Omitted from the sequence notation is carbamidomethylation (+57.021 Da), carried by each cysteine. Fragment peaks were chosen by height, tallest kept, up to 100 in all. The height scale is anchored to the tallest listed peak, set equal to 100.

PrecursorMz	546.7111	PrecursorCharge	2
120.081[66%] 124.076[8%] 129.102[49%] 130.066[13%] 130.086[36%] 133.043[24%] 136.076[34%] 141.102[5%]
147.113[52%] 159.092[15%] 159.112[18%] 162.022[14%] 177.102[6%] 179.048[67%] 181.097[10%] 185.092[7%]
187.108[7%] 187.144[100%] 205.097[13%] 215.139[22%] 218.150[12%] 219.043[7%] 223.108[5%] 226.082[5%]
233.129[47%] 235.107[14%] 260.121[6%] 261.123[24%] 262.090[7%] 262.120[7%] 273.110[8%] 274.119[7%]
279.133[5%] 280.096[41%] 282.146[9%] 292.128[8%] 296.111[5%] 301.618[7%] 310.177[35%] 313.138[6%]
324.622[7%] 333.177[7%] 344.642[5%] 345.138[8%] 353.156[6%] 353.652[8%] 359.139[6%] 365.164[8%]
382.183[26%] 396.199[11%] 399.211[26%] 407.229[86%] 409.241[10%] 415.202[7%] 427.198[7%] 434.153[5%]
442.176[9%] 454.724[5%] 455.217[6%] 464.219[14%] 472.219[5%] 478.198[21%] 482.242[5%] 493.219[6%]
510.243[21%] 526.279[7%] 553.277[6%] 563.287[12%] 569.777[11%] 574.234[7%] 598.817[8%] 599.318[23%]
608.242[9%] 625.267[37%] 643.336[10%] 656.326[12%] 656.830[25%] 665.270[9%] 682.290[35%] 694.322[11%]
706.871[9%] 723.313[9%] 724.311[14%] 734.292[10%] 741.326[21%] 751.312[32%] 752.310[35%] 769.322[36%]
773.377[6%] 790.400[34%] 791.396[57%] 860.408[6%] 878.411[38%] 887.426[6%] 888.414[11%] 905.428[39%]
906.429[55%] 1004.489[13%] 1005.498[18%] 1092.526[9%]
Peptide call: FGSYCPTTC, more likely than not, 75%
Measured neutral mass: 1091.408 Da
Labelled peaks:
| m/z | ion |
|---|---|
| 179.048 | y1 |
| 280.096 | y2 |
| 478.198 | y4 |
| 205.097 | b2 |
| 292.128 | b3 |
| 274.119 | b3-H2O |
| 177.102 | a2 |
| 120.081 | imm. F |
| 133.043 | imm. C(cam) |
| 136.076 | imm. Y |

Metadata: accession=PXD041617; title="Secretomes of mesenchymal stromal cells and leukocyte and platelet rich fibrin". Organism of origin: Homo sapiens. Sample details: material: L-PRF conditioned medium; extract: conditioned medium, 3 kDa ultrafiltration. Proteins were proteolysed with trypsin. MS/MS on LTQ Orbitrap Elite, fragmentation by HCD.